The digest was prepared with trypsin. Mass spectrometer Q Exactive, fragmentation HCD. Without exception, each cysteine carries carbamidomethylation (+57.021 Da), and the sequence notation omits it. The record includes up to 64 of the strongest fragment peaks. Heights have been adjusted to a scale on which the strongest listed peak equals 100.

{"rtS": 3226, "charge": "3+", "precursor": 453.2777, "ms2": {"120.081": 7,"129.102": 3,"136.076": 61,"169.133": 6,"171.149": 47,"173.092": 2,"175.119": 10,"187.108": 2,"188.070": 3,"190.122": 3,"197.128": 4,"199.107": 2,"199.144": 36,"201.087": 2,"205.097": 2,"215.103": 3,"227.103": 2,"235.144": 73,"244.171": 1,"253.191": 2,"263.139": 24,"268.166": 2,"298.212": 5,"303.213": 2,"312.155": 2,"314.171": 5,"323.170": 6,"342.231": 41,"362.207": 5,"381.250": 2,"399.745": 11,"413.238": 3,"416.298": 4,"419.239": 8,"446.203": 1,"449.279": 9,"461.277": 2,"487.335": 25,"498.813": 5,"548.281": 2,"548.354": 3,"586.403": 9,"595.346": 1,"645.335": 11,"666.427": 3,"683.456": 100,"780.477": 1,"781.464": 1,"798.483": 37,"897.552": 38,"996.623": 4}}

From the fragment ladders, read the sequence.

Precursor: m/z 453.2777; charge: 3+; neutral mass: 1356.811 Da.

y ions in order from the C-terminus, measured from water plus a proton (19.018):
y1 175.119: +156.101 = R
y2 303.213: +128.094 = K
y3 416.298: +113.085 = L/I
y4 487.335: +71.037 = A
y5 586.403: +99.068 = V
y6 683.456: +97.053 = P
y7 798.483: +115.027 = D
y8 897.552: +99.069 = V
y9 996.623: +99.071 = V
From the last y ion to the intact peptide (MH+): 361.20 = a stretch that the mass alone does not identify

Starting from a proton (1.007), the b series reads from the N-terminus:
b2 263.139: +262.132 = maybe V + Y; order not shown
b3 362.207: +99.068 = V
b4 461.277: +99.070 = V

The steps fix [262.132 Da]VVVDPVALKR, where a mass stands for residues that they leave open. Any L could be I.

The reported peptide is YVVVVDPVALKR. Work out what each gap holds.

YV weighs 262.132, for the gap of 262.132.
Its calculated mass is 1356.813 Da, and the precursor gives 1356.811.

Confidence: 99%
Assignments: 136.076 is immonium Y, 169.133 is int PV-CO, 171.149 is int VV-CO, 175.119 is y1+, 187.108 is int VD-CO, 197.128 is int PV, 199.144 is int VV, 215.103 is int VD, 235.144 is a2+, 244.171 is y4++, 263.139 is b2+, 268.166 is int PVA, 298.212 is int VVV, 303.213 is y2+, 312.155 is int VDP, 314.171 is int VVD, 342.231 is y6++, 362.207 is b3+, 381.250 is int PVAL, 399.745 is y7++, 413.238 is int VVVD, 416.298 is y3+, 449.279 is y8++, 461.277 is b4+, 487.335 is y4+, 498.813 is y9++, 586.403 is y5+, 666.427 is y6-NH3+, 683.456 is y6+, 780.477 is y7-H2O+, 781.464 is y7-NH3+, 798.483 is y7+, 897.552 is y8+, 996.623 is y9+